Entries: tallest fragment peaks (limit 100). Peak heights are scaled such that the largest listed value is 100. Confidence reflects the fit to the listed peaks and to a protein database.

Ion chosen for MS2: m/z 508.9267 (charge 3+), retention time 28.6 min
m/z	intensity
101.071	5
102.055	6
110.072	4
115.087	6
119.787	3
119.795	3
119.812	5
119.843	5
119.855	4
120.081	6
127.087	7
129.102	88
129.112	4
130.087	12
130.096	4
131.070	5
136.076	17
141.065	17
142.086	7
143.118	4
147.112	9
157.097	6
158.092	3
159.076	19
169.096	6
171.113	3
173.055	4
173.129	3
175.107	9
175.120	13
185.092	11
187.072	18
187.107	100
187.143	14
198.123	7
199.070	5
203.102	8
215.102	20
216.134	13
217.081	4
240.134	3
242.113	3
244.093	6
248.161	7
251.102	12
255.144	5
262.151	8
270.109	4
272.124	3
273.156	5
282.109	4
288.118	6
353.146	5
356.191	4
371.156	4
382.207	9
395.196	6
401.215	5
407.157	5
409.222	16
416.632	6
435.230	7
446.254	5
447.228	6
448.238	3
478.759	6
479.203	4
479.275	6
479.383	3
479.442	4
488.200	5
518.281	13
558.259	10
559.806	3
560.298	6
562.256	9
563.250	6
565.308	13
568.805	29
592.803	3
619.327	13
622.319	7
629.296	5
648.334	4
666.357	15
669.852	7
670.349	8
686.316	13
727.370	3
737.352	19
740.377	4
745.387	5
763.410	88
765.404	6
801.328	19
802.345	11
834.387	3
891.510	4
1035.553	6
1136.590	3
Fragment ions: 763.41 y7; 568.81 y11++; 159.08 a2; 187.07 b2; 409.22 y3; 666.36 y6; 619.33 y12++; 175.12 y1; 565.31 y5; 518.28 y10++; 382.21 y7++; 670.35 y13++ isotope; 262.15 y2; 669.85 y13++; 560.30 y11-NH3++; 120.08 immonium F; 288.12 b3; 1035.55 y10; 446.25 y8++; 255.14 int GSK-H2O; 745.39 y7-H2O; 273.16 int GSK; 129.11 immonium R; 371.16 b4-H2O; 891.51 y8; 270.11 b3-H2O; 727.37 y14++; 158.09 y1-NH3; 559.81 y11-H2O++; 1136.59 y11
Sequence: ADTTTGSKPTGVFSR
P(correct): 99%
Alternatives: nothing close
Elemental formula: C64H105N19O24 | Calculated mass: 1523.7580 Da | Error: +0.2 ppm | Intensity explained: 34% | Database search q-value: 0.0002 | Species: Homo sapiens
Another precursor seems to contribute: DVDGAYM(ox)TK (2+, m/z 508.22): 147.11 y1; 215.10 b2; 248.16 y2; 395.20 y3; 558.26 y4; 629.30 y5; 686.32 y6

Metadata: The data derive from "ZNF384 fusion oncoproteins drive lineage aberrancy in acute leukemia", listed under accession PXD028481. Sample origin: Homo sapiens. The digesting enzyme was trypsin. MS instrument: Q Exactive | fragmentation: HCD.